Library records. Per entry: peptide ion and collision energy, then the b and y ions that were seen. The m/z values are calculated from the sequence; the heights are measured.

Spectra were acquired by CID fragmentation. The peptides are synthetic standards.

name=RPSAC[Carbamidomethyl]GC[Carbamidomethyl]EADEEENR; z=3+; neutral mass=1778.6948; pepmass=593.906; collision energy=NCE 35
171.100 <9> "b3++"
175.119 <67> "y1"
254.161 <467> "b2"
274.127 <13> "y4++"
286.634 <109> "b5++"
289.162 <911> "y2"
315.145 <191> "b6++"
338.648 <134> "y5++"
341.193 <113> "b3"
395.160 <1793> "b7++"
396.162 <699> "y6++"
412.230 <378> "b4"
418.204 <1854> "y3"
431.680 <1040> "y7++"
459.681 <5117> "b8++"
495.200 <10000> "b9++"
496.202 <1250> "y8++"
547.247 <3064> "y4"
552.714 <5420> "b10++"
572.261 <876> "b5"
576.217 <496> "y9++"
604.728 <90> "y10++"
617.235 <4331> "b11++"
629.282 <558> "b6"
676.290 <2554> "y5"
681.756 <3142> "b12++"
684.743 <313> "y11++"
720.262 <71> "y12++"
746.277 <2047> "b13++"
763.778 <525> "y13++"
789.313 <916> "b7"
791.317 <5132> "y6"
803.299 <823> "b14++"
812.304 <20> "y14++"
862.354 <2295> "y7"
918.356 <1103> "b8"
989.393 <571> "b9"
991.396 <850> "y8"
1104.420 <294> "b10"
1151.427 <18> "y9"
1208.448 <21> "y10"
1233.462 <90> "b11"

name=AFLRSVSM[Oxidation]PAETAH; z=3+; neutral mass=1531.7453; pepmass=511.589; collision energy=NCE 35
156.077 <341> "y1"
219.113 <834> "b2"
227.114 <79> "y2"
229.106 <42> "y4++"
288.169 <116> "b5++"
313.151 <3674> "y6++"
328.162 <376> "y3"
332.197 <174> "b3"
337.703 <396> "b6++"
381.219 <351> "b7++"
386.668 <1715> "y7++"
430.184 <1423> "y8++"
454.737 <4478> "b8++"
457.204 <1361> "y4"
479.719 <290> "y9++"
488.298 <530> "b4"
523.235 <95> "y10++"
528.241 <570> "y5"
538.781 <1270> "b10++"
575.330 <275> "b5"
601.285 <1389> "y11++"
603.303 <370> "b11++"
625.294 <10000> "y6"
653.827 <248> "b12++"
657.827 <5503> "y12++"
674.398 <1506> "b6"
689.345 <407> "b13++"
731.361 <275> "y13++"
761.430 <790> "b7"
772.329 <240> "y7"
859.361 <376> "y8"
908.466 <1879> "b8"
958.430 <13> "y9"
1045.462 <5> "y10"
1076.556 <11> "b10"

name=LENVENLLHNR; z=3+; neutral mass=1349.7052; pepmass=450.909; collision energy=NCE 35
175.119 <92> "y1"
213.614 <428> "y3++"
243.134 <5342> "b2"
270.156 <162> "y4++"
289.162 <518> "y2"
326.698 <165> "y5++"
357.177 <922> "b3"
383.720 <1056> "y6++"
426.221 <1777> "y3"
456.245 <130> "b4"
497.775 <4375> "y8++"
531.783 <72> "b9++"
539.305 <1019> "y4"
585.288 <144> "b5"
619.318 <10000> "y10++"
652.389 <175> "y5"
699.331 <271> "b6"
766.432 <288> "y6"
812.415 <359> "b7"
895.474 <274> "y7"
925.499 <28> "b8"
994.543 <4> "y8"
1108.586 <5> "y9"

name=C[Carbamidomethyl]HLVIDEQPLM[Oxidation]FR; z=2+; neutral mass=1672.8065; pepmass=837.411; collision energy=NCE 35
298.097 <3271> "b2"
322.187 <784> "y2"
404.213 <550> "y6++"
411.181 <5010> "b3"
434.205 <349> "b7++"
468.734 <832> "y7++"
469.223 <790> "y3"
498.234 <512> "b8++"
510.249 <4861> "b4"
526.247 <182> "y8++"
582.307 <248> "y4"
603.303 <378> "b10++"
623.333 <3674> "b5"
632.324 <1290> "y10++"
676.820 <844> "b11++"
679.360 <8169> "y5"
738.360 <3562> "b6"
750.355 <168> "b12++"
807.418 <3193> "y6"
867.403 <1970> "b7"
936.461 <4004> "y7"
995.461 <4529> "b8"
1051.488 <6274> "y8"
1092.514 <265> "b9"
1164.572 <10000> "y9"
1205.598 <586> "b10"
1263.640 <4417> "y10"
1352.634 <1182> "b11"
1376.724 <2683> "y11"
1499.702 <576> "b12"

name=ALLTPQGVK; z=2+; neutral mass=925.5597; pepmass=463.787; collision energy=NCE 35
147.113 <134> "y1"
185.128 <3003> "b2"
216.134 <8> "y4++"
246.181 <16> "y2"
264.661 <57> "y5++"
298.213 <1722> "b3"
303.203 <239> "y3"
315.184 <14> "y6++"
371.727 <1998> "y7++"
399.260 <1929> "b4"
428.269 <244> "y8++"
431.261 <78> "y4"
496.313 <15> "b5"
528.314 <2981> "y5"
624.372 <146> "b6"
629.362 <5142> "y6"
681.393 <21> "b7"
742.446 <10000> "y7"
780.461 <622> "b8"
855.530 <19> "y8"

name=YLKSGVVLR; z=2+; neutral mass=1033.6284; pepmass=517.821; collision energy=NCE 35
175.119 <1110> "y1"
272.184 <319> "y5++"
275.155 <221> "b5++"
277.155 <1015> "b2"
288.203 <578> "y2"
374.224 <329> "b7++"
379.748 <10000> "y7++"
387.271 <982> "y3"
405.250 <1490> "b3"
430.766 <649> "b8++"
436.290 <1749> "y8++"
486.340 <1862> "y4"
492.282 <1375> "b4"
543.361 <2805> "y5"
549.303 <344> "b5"
630.393 <9106> "y6"
648.372 <470> "b6"
747.440 <399> "b7"
758.488 <5269> "y7"
860.524 <668> "b8"
871.572 <310> "y8"

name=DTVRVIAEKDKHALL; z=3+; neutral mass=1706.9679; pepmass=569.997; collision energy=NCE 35
217.082 <526> "b2"
227.145 <611> "y4++"
245.186 <1181> "y2"
286.164 <507> "b5++"
291.192 <136> "y5++"
316.150 <563> "b3"
316.223 <563> "y3"
342.706 <713> "b6++"
348.706 <530> "y6++"
378.224 <625> "b7++"
412.753 <1402> "y7++"
442.745 <524> "b8++"
453.282 <1733> "y4"
472.251 <3080> "b4"
477.274 <977> "y8++"
512.793 <2775> "y9++"
564.306 <2321> "b10++"
571.320 <91> "b5"
581.377 <1449> "y5"
628.354 <2756> "b11++"
684.404 <3088> "b6"
696.404 <2535> "y6"
696.883 <2535> "b12++"
732.402 <10000> "b13++"
746.454 <1310> "y13++"
755.441 <1999> "b7"
788.944 <4414> "b14++"
824.499 <940> "y7"
884.484 <3194> "b8"
953.541 <308> "y8"
1012.579 <653> "b9"
1024.579 <185> "y9"
1127.605 <235> "b10"
1137.663 <39> "y10"
1236.731 <20> "y11"
1255.700 <37> "b11"

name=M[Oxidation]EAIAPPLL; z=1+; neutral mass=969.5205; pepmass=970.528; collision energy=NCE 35
277.085 <18> "b2"
342.239 <468> "y3"
348.122 <132> "b3"
439.292 <10000> "y4"
461.206 <128> "b4"
510.329 <1248> "y5"
532.244 <423> "b5"
623.413 <91> "y6"
629.296 <233> "b6"
694.450 <94> "y7"
726.349 <103> "b7"
839.433 <2124> "b8"

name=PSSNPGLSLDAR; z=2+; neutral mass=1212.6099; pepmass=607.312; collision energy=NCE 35
175.119 <51> "y1"
185.092 <305> "b2"
246.156 <4890> "y2"
272.124 <302> "b3"
361.183 <334> "y3"
386.167 <2418> "b4"
414.732 <1252> "y8++"
471.754 <134> "y9++"
474.267 <647> "y4"
483.220 <254> "b5"
515.270 <56> "y10++"
540.241 <291> "b6"
558.786 <14> "y11++"
561.299 <2908> "y5"
653.325 <733> "b7"
674.383 <657> "y6"
731.405 <1218> "y7"
740.357 <280> "b8"
828.457 <10000> "y8"
853.441 <140> "b9"
942.500 <1075> "y9"
968.468 <8701> "b10"
1029.532 <1832> "y10"
1039.505 <95> "b11"
1116.564 <580> "y11"

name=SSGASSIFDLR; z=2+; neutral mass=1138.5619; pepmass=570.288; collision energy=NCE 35
175.071 <844> "b2"
175.119 <844> "y1"
232.093 <867> "b3"
288.203 <4563> "y2"
303.130 <2556> "b4"
332.195 <22> "y5++"
375.711 <15> "y6++"
390.162 <1168> "b5"
403.230 <2598> "y3"
419.227 <219> "y7++"
454.745 <57> "y8++"
477.194 <707> "b6"
483.256 <1445> "y9++"
526.772 <431> "y10++"
550.298 <10000> "y4"
590.278 <1323> "b7"
663.382 <3667> "y5"
737.346 <711> "b8"
750.414 <5938> "y6"
837.446 <9155> "y7"
852.373 <2467> "b9"
908.484 <860> "y8"
965.457 <3777> "b10"
965.505 <3777> "y9"
1052.537 <18> "y10"

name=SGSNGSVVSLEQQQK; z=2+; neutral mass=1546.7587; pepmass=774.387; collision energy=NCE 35
232.093 <5> "b3"
275.171 <220> "y2"
346.136 <124> "b4"
403.157 <532> "b5"
403.230 <532> "y3"
430.727 <9> "y7++"
480.261 <24> "y8++"
490.189 <175> "b6"
531.289 <1619> "y4"
573.312 <92> "y10++"
589.258 <844> "b7"
601.822 <102> "y11++"
658.844 <312> "y12++"
660.331 <3438> "y5"
688.326 <1946> "b8"
702.360 <740> "y13++"
730.871 <128> "y14++"
860.447 <10000> "y7"
888.442 <661> "b10"
959.516 <6895> "y8"
1017.485 <923> "b11"
1058.584 <1877> "y9"
1145.543 <1422> "b12"
1145.616 <1422> "y10"
1202.638 <779> "y11"
1273.602 <312> "b13"
1316.680 <82> "y12"
1401.661 <590> "b14"

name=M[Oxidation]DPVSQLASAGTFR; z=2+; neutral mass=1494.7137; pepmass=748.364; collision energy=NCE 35
263.070 <1166> "b2"
322.187 <1057> "y2"
355.185 <55> "y7++"
360.122 <509> "b3"
423.235 <1525> "y3"
459.191 <2842> "b4"
480.257 <6738> "y4"
519.272 <27> "y10++"
546.223 <1163> "b5"
551.294 <4055> "y5"
617.333 <9863> "y12++"
638.326 <10000> "y6"
674.281 <2035> "b6"
674.846 <484> "y13++"
709.363 <8691> "y7"
787.365 <5088> "b7"
822.447 <5005> "y8"
858.403 <5742> "b8"
945.435 <1862> "b9"
950.505 <3069> "y9"
1016.472 <2433> "b10"
1037.537 <8828> "y10"
1073.493 <1124> "b11"
1136.606 <492> "y11"
1174.541 <1262> "b12"
1233.659 <5195> "y12"
1321.609 <607> "b13"
1348.686 <305> "y13"

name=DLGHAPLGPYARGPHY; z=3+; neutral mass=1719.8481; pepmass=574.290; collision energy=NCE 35
182.081 <345> "y1"
212.103 <18> "b4++"
229.118 <374> "b2"
237.111 <28> "y4++"
247.622 <1> "b5++"
286.140 <180> "b3"
296.148 <28> "b6++"
319.140 <489> "y2"
350.680 <103> "y6++"
352.690 <81> "b7++"
381.201 <408> "b8++"
416.193 <385> "y3"
423.199 <2668> "b4"
429.727 <536> "b9++"
432.212 <109> "y7++"
473.214 <815> "y4"
480.738 <2473> "y8++"
494.236 <4905> "b5"
509.249 <2856> "y9++"
511.259 <325> "b10++"
546.777 <146> "b11++"
565.791 <889> "y10++"
591.289 <247> "b6"
614.317 <10000> "y11++"
624.828 <1041> "b12++"
629.315 <594> "y5"
649.836 <8931> "y12++"
653.339 <2037> "b13++"
700.353 <1221> "y6"
701.865 <2488> "b14++"
704.373 <1411> "b7"
718.365 <1862> "y13++"
746.876 <2927> "y14++"
761.394 <3093> "b8"
770.394 <5654> "b15++"
803.418 <109> "y15++"
858.447 <22> "b9"
863.416 <615> "y7"
960.469 <771> "y8"
1017.490 <1061> "y9"
1021.510 <66> "b10"
1092.547 <52> "b11"
1130.574 <163> "y10"
1227.627 <595> "y11"
1248.648 <2> "b12"
1298.664 <44> "y12"
1305.670 <16> "b13"